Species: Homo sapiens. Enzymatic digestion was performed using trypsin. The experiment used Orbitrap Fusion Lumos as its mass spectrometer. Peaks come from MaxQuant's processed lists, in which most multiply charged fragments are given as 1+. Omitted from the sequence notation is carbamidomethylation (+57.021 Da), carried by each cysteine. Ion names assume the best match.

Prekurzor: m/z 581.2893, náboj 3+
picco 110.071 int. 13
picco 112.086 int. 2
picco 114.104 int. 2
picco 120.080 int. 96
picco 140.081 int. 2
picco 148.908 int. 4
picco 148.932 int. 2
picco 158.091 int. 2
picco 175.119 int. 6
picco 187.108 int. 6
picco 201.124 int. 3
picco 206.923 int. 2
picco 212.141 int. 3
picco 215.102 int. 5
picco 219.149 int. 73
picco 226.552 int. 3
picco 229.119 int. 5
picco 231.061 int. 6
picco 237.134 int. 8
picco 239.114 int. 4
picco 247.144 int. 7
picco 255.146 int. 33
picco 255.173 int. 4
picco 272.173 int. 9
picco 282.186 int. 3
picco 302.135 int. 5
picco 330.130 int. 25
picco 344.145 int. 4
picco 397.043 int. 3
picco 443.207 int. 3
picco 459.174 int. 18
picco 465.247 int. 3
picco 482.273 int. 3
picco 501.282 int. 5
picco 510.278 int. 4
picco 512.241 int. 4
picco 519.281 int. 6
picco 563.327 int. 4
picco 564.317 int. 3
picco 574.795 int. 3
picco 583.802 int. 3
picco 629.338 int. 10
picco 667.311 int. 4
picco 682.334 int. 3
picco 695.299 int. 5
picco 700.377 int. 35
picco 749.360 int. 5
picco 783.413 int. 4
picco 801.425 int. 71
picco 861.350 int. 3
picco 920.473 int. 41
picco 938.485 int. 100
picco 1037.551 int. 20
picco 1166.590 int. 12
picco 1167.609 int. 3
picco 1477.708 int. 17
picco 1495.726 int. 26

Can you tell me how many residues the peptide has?
15 residues in total.

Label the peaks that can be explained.
175.119 → y(1) +R
272.173 → y(2) +P
501.282 → y(4) +TQ
629.338 → y(5) +Q
700.377 → y(6) +A
801.425 → y(7) +T
938.485 → y(8) +H
1037.551 → y(9) +V
519.281 → y(9)²⁺
1166.590 → y(10) +E
583.802 → y(10)²⁺
1495.726 → y(13) +DDV
247.144 → b(2) +FV
158.091 → y(1)-NH3
255.146 → y(2)-NH3
783.413 → y(7)-H2O
920.473 → y(8)-H2O
510.278 → y(9)-H2O²⁺
574.795 → y(10)-H2O²⁺
682.334 → y(12)-NH3²⁺
1477.708 → y(13)-H2O
219.149 → a(2)
187.108 → int. VD-CO
201.124 → int. VE-CO
215.102 → int. VD
229.119 → int. VE
231.061 → int. DD
237.134 → int. VH
239.114 → int. HT
330.130 → int. VDD
344.145 → int. DVE
459.174 → int. DDVE
465.247 → int. VEVH
110.071 → immonium H
112.086 → immonium R-NH3
120.080 → immonium F

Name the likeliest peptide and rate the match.
FVDDVEVHTAQTQPR
Probability: 99%
Not ruled out: nothing close

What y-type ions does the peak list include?
y1, y2, y4, y5, y6, y7, y8, y9, y10 and y13.

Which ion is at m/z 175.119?
m/z 175.119 = y(1); the last residue (R), charge 1+.

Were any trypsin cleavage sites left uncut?
Zero missed sites.

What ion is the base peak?
The ion at m/z 938.485 is y(8), corresponding to the last 8 residues (HTAQTQPR), charge 1+.